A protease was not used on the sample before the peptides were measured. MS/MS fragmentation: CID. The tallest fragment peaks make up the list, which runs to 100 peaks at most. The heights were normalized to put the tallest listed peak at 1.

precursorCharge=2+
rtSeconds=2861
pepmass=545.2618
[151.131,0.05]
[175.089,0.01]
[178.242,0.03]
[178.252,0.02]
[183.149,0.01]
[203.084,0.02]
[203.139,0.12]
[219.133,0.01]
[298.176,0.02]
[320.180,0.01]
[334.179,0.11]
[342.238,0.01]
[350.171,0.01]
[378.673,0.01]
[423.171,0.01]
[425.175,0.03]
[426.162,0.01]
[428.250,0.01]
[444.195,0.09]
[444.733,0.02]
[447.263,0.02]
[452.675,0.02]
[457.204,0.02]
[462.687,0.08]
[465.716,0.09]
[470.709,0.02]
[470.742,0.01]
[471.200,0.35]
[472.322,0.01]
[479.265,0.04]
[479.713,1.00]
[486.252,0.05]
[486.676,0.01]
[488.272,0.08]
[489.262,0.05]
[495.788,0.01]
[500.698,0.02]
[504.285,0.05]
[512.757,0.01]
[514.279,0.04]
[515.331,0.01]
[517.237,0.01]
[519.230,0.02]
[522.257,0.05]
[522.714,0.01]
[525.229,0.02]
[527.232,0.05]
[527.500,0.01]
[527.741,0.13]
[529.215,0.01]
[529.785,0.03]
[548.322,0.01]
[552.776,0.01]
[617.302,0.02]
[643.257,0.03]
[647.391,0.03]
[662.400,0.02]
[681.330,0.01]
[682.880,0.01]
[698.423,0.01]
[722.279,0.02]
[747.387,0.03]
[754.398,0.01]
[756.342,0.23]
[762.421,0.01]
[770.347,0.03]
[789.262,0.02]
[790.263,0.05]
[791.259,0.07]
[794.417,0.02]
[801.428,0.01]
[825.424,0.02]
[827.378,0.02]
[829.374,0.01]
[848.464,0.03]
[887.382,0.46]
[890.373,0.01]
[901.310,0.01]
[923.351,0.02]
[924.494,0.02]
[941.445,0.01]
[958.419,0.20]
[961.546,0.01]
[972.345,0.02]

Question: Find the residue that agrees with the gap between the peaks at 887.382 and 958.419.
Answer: The gap amounts to 71.037; the matching residue is alanine (A) at residue mass 71.037.

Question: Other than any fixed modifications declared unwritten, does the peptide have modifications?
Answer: No, there is none to report.

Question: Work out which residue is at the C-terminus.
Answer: Leucine or isoleucine, i.e. L/I.

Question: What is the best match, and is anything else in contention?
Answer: NHYNNIMAL
Chance of being right: 99%

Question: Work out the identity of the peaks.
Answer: 175.089 [internal-MA-CO], 203.084 [internal-MA], 203.139 [y(2)], 334.179 [y(3)], 378.673 [b(6)^2], 444.195 [b(7)^2], 447.263 [y(4)], 470.709 [b(8)-H2O^2], 471.200 [b(8)-NH3^2], 479.713 [b(8)^2], 529.215 [b(4)], 643.257 [b(5)], 756.342 [b(6)], 887.382 [b(7)], 958.419 [b(8)]

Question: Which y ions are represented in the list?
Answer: y2, y3 and y4.

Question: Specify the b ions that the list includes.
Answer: b4, b5, b6, b7 and b8.